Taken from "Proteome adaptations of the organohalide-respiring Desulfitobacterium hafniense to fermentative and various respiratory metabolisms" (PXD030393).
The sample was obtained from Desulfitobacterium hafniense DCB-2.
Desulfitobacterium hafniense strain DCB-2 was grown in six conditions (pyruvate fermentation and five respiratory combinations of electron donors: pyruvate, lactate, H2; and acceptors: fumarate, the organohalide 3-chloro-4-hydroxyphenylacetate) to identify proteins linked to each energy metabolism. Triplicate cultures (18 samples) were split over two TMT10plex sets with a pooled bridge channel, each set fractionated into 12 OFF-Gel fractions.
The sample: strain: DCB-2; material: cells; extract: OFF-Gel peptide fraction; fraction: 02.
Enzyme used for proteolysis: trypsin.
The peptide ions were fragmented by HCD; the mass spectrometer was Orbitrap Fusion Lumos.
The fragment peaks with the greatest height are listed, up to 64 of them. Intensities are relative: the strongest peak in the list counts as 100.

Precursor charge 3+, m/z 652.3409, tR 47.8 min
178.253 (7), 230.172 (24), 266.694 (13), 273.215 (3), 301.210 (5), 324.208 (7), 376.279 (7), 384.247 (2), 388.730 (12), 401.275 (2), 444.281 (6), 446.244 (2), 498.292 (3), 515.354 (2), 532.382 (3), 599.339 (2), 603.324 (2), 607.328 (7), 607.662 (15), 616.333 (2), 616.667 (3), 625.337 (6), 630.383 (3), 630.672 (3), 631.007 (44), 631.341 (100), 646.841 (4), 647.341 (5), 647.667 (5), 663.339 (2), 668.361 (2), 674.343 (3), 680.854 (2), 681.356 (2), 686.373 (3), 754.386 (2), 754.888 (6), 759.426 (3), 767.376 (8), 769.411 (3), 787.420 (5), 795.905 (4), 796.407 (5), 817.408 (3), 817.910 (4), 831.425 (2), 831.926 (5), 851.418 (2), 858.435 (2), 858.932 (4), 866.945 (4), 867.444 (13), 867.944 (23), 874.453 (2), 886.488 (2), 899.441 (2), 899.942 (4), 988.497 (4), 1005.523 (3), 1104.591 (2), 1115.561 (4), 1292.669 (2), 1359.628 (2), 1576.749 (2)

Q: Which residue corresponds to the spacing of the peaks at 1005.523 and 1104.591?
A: Taking the difference yields 99.068, in agreement with valine (V), residue mass 99.068.

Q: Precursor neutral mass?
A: A neutral mass of 1954.001 Da follows from (m/z − 1.00728) × 3.

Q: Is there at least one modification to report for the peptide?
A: Yes, specifically a TMT 6/10/11-plex tag on the N-terminus, oxidation on M2 and a TMT 6/10/11-plex tag on K13.

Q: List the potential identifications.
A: [TMT6plex]-AM[Oxidation]NTSTVNDEDRK[TMT6plex] (high, 99%)

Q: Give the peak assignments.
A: y1 at 376.279 | y2 at 532.382 | y2++ at 266.694 | y3++ at 324.208 | y4++ at 388.730 | y5++ at 446.244 | y6 at 1005.523 | y7 at 1104.591 | y8++ at 603.324 | y9 at 1292.669 | y9++ at 646.841 | y11++ at 754.386 | b1 at 301.210 | b4 at 663.339 | b6 at 851.418 | y2-NH3 at 515.354 | y3-NH3 at 630.383 | y4-NH3 at 759.426 | y5-NH3 at 874.453 | y6-NH3 at 988.497 | b2-CH4SO at 384.247 | b3-CH4SO at 498.292 | b4-CH4SO at 599.339 | b5-CH4SO at 686.373 | b6-CH4SO at 787.420 | b7-CH4SO at 886.488 | b9-CH4SO at 1115.561 | b11-CH4SO at 1359.628 | a1 at 273.215 | parent-CH4SO+++ at 631.007 | intact tag at 230.172 | y9++ iso1 at 647.341

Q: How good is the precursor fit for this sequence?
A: Since the calculated m/z is 652.3350, the error works out to +9.1 ppm.

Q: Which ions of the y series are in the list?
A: y1, y2, y3, y4, y5, y6, y7, y8, y9 and y11.

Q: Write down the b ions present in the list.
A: b1, b4 and b6.

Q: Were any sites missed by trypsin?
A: 1 found, after R12.